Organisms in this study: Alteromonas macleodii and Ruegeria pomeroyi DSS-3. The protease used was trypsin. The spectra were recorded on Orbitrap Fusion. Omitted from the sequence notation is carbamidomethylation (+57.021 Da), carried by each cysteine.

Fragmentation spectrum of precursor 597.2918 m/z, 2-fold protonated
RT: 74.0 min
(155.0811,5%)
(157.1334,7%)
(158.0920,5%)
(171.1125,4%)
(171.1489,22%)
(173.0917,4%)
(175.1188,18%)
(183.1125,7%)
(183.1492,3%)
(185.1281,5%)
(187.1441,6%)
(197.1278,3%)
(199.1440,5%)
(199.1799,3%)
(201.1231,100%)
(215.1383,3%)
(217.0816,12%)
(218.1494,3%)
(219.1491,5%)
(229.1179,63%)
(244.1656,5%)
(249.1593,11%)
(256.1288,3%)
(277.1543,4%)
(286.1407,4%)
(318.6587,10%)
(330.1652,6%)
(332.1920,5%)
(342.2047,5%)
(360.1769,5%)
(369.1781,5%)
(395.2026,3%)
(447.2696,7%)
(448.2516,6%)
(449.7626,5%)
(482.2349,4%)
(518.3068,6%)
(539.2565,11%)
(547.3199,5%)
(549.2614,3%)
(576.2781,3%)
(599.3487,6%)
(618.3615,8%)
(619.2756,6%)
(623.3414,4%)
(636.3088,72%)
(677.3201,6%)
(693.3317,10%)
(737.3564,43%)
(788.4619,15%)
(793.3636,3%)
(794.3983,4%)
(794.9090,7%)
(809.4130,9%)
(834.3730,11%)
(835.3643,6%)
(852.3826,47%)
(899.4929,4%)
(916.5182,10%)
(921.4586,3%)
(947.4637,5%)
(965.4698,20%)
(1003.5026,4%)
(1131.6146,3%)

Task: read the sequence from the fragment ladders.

In neutral form, the 2+ precursor at m/z 597.2918 has a mass of 1192.569 Da.

y series, C-terminal end first, starting from the mass of water plus a proton (19.018):
y1 175.1188: +156.1010 = R
y3 395.2026: +220.0838 = a gap, perhaps G + Y
y4 482.2349: +87.0323 = S
y5 539.2565: +57.0216 = G
y6 636.3088: +97.0523 = P
y7 737.3564: +101.0476 = T
y8 852.3826: +115.0262 = D
y9 965.4698: +113.0872 = L/I
Gap from the last y ion to MH+: 228.11 = a gap, perhaps D + L/I, or E + V, or M + P

b series, read from the N-terminus, starting from a proton (1.007):
b2 229.1179: +228.1106 = a gap, perhaps D + L/I, or E + V, or M + P
b3 342.2047: +113.0868 = L/I

Sequence with mass gaps: <gap 228.1106>LDTPGS<gap 220.0838>R. L is written for L/I.

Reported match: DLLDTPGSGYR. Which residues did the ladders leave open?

228.1106 Da is DL, whose residues add up to 228.111.
220.0838 Da is GY, whose residues add up to 220.085.
Peptide mass: 1192.572 Da (calculated).

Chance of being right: 0.99
Fragment ions: internal-PG at 155.08; y1-NH3 at 158.09; y1 at 175.12; a2 at 201.12; internal-DT at 217.08; b2 at 229.12; internal-TPG at 256.13; y6++ at 318.66; internal-LDT at 330.17; b3 at 342.20; y7-H2O++ at 360.18; y7++ at 369.18; y3 at 395.20; y4 at 482.23; y5 at 539.26; y6 at 636.31; y7 at 737.36; y8-H2O at 834.37; y8-NH3 at 835.36; y8 at 852.38; y9-H2O at 947.46; y9 at 965.47